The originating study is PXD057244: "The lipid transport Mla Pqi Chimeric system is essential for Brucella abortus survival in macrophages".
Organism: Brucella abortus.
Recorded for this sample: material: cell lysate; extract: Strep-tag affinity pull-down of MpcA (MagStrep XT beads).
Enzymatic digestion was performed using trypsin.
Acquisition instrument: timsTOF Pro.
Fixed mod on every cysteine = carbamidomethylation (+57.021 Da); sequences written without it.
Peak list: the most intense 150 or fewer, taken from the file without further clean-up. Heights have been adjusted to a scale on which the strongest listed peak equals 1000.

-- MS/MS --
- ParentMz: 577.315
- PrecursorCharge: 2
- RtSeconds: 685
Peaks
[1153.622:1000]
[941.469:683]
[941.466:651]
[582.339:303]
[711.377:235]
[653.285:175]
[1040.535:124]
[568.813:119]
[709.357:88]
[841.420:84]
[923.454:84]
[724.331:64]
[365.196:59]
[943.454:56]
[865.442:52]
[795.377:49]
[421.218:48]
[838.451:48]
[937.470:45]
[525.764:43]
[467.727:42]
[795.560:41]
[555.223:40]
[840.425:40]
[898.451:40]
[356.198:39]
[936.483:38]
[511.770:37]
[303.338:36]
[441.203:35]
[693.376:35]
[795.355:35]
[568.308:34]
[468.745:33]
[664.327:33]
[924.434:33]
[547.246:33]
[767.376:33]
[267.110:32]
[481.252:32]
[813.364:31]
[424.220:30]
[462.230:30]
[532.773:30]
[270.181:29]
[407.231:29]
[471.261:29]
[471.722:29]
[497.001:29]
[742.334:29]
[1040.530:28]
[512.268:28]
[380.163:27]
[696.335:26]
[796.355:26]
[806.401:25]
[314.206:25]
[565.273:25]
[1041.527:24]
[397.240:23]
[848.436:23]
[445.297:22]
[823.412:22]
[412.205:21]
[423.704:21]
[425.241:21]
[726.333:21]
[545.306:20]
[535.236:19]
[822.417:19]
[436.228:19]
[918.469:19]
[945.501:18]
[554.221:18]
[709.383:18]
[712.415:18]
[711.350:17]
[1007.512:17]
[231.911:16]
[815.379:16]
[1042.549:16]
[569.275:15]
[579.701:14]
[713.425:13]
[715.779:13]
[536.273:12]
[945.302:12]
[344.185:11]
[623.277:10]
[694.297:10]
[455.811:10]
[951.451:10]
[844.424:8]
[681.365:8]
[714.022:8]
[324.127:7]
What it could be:
#1 LVTEEHGVAAK, 99%
Modifications: none
Bonds covered: 9 of 10
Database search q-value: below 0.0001
From protein: Ribonuclease D (rnd, Q57DZ9)
Protein positions: 316-326
Protein's organism: Brucella abortus
Peak annotations: prec at 1153.622, y9 at 941.469, y6 at 582.339, y7 at 711.377, y10 at 1040.535, prec-NH3++ at 568.813, b6 at 709.357, y9-H2O at 923.454, int HGVA at 365.196, b8 at 865.442, y8 at 840.425, y7++ at 356.198, b9 at 936.483, y10-H2O++ at 511.770, y7-H2O at 693.376, prec-H2O++ at 568.308, b9++ at 468.745, y9-NH3 at 924.434, b8-H2O++ at 424.220, y9-H2O++ at 462.230, y10-H2O++ M+1 at 512.268, b3 at 314.206, y8-NH3 at 823.412, y8-NH3++ at 412.205, b4-H2O at 425.241, y8-H2O at 822.417, b9-H2O at 918.469, b10 at 1007.512